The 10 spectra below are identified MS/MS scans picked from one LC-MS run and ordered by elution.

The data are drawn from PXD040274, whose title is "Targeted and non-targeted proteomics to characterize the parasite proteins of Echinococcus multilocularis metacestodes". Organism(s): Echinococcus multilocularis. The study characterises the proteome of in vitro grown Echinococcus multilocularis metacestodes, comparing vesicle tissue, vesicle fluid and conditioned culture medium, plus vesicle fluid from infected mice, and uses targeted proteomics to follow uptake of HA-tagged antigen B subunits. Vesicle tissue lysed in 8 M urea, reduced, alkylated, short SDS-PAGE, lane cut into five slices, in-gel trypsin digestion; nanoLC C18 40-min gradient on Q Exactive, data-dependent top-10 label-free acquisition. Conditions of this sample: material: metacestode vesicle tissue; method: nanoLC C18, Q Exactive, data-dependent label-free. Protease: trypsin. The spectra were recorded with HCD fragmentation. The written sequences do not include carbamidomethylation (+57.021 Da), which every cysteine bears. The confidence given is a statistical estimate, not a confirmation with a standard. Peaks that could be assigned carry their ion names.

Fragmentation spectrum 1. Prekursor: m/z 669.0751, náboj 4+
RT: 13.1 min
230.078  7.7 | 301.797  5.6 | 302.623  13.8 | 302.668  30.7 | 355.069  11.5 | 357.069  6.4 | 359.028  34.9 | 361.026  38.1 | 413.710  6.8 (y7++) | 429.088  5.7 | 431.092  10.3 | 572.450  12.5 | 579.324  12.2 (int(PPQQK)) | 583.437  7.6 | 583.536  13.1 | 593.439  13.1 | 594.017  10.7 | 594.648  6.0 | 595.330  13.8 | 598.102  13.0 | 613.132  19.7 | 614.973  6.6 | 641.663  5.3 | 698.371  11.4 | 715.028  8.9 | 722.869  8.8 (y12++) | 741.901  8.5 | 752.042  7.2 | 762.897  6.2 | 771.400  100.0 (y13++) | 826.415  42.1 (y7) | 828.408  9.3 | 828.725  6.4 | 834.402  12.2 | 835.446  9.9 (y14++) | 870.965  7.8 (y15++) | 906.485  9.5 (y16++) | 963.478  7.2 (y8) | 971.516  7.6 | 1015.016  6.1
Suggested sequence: ATNDENSEAAKPPQQKHPTNNQPR picked at isotope +1
Probability correct: 85%
Other contenders: none close

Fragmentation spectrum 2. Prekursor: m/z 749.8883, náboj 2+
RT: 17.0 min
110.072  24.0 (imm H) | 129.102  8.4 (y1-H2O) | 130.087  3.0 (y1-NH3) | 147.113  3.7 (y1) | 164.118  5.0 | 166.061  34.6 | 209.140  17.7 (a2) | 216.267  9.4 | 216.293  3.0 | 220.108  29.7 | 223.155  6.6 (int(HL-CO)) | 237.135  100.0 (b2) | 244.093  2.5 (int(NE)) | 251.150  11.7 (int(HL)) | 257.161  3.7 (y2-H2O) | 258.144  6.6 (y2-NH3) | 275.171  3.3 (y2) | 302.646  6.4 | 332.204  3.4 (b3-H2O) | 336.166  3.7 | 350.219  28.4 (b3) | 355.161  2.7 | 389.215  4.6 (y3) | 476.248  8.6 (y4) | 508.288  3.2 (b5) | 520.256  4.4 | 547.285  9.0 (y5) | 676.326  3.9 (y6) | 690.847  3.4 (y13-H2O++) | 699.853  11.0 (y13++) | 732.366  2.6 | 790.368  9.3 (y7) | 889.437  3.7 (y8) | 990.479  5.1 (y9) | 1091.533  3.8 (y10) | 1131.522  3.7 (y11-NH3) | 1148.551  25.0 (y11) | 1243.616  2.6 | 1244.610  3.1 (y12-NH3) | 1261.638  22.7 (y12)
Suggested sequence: VHLGTTVNEASNQK picked at isotope +1
Probability correct: 99%
Other contenders: none close

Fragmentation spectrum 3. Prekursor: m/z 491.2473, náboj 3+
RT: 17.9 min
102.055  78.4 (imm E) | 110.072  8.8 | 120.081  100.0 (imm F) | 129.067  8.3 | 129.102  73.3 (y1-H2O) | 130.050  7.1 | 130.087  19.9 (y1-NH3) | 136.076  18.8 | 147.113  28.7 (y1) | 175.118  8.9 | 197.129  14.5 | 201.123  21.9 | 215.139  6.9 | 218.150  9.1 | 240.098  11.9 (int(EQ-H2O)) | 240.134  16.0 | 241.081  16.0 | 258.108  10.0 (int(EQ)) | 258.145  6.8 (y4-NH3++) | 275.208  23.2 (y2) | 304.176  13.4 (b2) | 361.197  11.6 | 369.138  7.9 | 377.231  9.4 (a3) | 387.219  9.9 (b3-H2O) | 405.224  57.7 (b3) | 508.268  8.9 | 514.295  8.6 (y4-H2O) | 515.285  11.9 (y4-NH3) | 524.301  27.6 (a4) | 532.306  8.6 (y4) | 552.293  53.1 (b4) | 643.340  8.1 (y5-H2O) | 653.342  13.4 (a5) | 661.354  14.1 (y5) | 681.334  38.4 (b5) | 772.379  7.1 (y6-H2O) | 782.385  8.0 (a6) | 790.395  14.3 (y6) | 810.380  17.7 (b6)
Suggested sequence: RFTFEEEQEKK picked at isotope +1
Probability correct: 99%
Other contenders: none close

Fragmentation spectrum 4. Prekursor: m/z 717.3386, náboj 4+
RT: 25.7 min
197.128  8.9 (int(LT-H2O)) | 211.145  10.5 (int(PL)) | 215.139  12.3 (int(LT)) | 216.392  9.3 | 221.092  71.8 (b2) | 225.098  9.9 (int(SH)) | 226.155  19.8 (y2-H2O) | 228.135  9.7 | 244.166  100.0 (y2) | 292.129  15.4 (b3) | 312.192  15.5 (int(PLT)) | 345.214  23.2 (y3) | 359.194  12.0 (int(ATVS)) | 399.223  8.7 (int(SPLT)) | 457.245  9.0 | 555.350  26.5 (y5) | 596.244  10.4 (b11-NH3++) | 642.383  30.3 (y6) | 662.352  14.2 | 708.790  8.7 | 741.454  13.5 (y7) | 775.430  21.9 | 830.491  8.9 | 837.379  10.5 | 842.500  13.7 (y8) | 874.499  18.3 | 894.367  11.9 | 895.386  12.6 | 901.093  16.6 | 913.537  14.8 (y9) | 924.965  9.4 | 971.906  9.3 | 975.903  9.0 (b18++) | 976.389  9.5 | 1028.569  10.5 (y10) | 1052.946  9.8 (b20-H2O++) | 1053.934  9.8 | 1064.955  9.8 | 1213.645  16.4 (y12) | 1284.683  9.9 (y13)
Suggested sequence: YGAQCSRPGCAFSHAGQDATVSPLTPK picked at isotope +3
Probability correct: 90%
Other contenders: none close

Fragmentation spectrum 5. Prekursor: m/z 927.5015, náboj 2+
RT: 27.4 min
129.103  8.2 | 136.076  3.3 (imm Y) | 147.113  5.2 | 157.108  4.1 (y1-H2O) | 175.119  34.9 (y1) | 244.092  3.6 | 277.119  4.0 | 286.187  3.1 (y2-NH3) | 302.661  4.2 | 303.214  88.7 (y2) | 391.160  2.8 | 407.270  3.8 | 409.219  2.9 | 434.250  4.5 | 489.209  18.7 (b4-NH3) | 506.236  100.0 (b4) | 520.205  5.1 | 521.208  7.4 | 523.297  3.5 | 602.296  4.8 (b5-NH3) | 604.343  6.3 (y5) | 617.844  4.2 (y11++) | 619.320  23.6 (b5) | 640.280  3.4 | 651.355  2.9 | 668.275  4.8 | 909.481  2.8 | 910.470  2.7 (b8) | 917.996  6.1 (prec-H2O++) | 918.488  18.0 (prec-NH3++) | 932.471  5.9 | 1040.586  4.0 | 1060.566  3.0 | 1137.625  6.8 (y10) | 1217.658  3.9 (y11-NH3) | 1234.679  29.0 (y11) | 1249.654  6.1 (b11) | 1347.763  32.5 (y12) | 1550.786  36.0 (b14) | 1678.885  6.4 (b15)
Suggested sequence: RAYDIPPPPLEVSDKR picked at isotope +1
Probability correct: 99%
Other contenders: none close

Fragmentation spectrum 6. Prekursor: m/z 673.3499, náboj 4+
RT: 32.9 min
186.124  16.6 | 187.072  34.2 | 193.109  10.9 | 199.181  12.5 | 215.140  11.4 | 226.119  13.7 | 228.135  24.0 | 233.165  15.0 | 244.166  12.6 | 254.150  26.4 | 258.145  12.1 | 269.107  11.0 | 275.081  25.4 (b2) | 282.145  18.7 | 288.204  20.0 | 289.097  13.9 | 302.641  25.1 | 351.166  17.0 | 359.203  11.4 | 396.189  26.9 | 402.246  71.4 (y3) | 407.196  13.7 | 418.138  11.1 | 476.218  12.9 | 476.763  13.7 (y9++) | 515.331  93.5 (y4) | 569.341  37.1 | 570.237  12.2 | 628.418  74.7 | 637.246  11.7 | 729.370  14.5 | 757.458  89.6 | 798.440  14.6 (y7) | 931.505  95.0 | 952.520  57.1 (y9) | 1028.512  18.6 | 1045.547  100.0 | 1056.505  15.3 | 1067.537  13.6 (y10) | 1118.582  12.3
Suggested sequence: NCINVTADLKDHIKDPGPGELLNR picked at isotope +1
Probability correct: 90%
Other contenders: none close

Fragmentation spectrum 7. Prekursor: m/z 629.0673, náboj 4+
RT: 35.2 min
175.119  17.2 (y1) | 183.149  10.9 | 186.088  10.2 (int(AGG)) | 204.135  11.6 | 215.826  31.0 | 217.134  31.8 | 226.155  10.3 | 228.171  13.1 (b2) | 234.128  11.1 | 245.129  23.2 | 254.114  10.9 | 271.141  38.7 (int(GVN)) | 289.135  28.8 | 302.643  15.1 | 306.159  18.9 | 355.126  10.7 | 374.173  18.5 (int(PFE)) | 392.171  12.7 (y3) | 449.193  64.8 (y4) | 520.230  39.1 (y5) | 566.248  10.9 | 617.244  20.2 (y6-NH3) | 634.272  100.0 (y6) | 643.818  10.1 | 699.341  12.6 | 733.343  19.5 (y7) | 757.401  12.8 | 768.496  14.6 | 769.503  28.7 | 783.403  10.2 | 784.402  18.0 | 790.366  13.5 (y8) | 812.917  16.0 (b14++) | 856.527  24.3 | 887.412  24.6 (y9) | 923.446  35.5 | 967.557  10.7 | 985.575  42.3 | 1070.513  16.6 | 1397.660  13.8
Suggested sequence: KVPFEMTIIHGGWQPGVNAGGCR picked at isotope +2
Probability correct: 90%
Other contenders: none close

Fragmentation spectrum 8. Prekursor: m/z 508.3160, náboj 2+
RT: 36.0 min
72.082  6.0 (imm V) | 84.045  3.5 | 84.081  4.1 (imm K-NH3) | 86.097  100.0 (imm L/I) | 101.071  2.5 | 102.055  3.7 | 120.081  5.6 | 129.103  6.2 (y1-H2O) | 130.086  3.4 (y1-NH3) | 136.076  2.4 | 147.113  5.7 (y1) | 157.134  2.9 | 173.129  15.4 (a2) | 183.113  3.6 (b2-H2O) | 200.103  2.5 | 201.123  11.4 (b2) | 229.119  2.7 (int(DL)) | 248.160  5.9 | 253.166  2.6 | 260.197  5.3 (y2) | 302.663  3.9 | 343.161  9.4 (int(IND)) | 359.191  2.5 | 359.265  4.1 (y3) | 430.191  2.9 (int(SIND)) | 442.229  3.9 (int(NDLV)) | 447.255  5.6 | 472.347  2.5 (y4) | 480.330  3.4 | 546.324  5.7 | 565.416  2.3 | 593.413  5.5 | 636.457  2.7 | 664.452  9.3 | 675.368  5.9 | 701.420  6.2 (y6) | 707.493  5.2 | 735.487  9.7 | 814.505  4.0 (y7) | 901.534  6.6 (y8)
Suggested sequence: ISINDLVLK picked at isotope +1
Probability correct: 99%
Other contenders: none close

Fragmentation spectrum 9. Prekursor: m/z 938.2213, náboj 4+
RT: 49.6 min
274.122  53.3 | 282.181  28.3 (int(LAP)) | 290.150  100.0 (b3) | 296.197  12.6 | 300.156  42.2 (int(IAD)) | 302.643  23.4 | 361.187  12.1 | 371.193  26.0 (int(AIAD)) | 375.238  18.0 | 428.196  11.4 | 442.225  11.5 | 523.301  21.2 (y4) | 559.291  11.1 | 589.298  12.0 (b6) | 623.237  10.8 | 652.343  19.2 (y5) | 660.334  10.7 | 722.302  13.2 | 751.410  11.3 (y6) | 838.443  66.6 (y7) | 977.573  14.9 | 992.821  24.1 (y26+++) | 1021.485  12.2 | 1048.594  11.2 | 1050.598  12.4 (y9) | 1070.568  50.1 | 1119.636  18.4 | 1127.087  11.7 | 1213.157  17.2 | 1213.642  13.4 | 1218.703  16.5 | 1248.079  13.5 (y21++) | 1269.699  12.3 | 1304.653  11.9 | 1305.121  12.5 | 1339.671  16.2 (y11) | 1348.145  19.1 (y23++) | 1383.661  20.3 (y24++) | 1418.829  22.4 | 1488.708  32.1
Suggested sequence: FAAIADLAPLASLENLSHLEMSDCELVSVEGYRK picked at isotope +1
Probability correct: 90%
Other contenders: none close

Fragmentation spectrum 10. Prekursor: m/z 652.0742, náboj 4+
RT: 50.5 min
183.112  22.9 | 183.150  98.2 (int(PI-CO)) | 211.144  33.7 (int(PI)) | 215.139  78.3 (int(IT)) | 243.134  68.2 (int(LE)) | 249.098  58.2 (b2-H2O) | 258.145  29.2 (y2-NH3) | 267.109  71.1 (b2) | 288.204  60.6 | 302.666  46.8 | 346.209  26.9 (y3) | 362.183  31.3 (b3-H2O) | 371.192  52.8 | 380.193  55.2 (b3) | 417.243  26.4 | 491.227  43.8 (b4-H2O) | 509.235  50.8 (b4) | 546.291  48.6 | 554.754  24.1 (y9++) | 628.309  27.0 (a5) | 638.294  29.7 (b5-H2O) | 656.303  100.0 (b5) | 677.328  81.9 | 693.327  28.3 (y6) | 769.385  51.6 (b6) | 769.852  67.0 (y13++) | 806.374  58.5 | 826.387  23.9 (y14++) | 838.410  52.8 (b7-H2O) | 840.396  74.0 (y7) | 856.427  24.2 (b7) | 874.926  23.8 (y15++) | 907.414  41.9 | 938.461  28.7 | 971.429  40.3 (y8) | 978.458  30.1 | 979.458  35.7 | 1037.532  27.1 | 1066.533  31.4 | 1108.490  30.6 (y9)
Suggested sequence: EHLEFLSPITSLEHMFSEMAQK picked at isotope +1
Probability correct: 90%
Other contenders: none close